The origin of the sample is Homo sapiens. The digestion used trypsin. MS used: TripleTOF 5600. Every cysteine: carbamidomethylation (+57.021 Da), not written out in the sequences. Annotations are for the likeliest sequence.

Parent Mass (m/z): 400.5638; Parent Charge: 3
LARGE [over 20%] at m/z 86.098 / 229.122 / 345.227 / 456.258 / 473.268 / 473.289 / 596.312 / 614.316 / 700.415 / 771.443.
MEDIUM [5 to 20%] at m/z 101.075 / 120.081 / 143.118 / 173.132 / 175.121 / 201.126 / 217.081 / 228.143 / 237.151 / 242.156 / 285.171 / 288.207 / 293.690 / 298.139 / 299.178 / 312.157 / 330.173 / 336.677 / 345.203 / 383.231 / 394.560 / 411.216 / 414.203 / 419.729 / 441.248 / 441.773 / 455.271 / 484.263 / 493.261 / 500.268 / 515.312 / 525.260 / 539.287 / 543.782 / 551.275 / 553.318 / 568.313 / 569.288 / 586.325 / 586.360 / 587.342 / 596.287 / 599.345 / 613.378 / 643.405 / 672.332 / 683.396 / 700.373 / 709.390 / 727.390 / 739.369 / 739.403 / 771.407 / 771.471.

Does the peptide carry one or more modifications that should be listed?
No, none.

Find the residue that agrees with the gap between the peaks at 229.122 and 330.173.
The spacing of 101.051 matches threonine (T), whose residue mass is 101.048.

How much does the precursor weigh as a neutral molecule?
The value is 1198.670 Da, the product of (m/z − 1.00728) and 3.

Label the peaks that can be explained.
  175.121 y1
  288.207 y2
  345.227 y3
  473.289 y4
  237.151 y4 2+
  586.360 y5
  293.690 y5 2+
  643.405 y6
  700.415 y7
  771.443 y8
  229.122 b2
  330.173 b3
  500.268 b5
  614.316 b7
  727.390 b8
  456.258 y4-NH3
  285.171 y5-NH3 2+
  683.396 y7-NH3
  312.157 b3-H2O
  539.287 b6-H2O
  596.312 b7-H2O
  709.390 b8-H2O
  201.126 a2
  586.325 a7
  394.560 precursor-H2O 3+
  217.081 int. DT
  86.098 Imm-L/I

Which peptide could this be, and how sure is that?
LDTVAGGLQGLR, probability 99%

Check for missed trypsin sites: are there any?
No missed sites.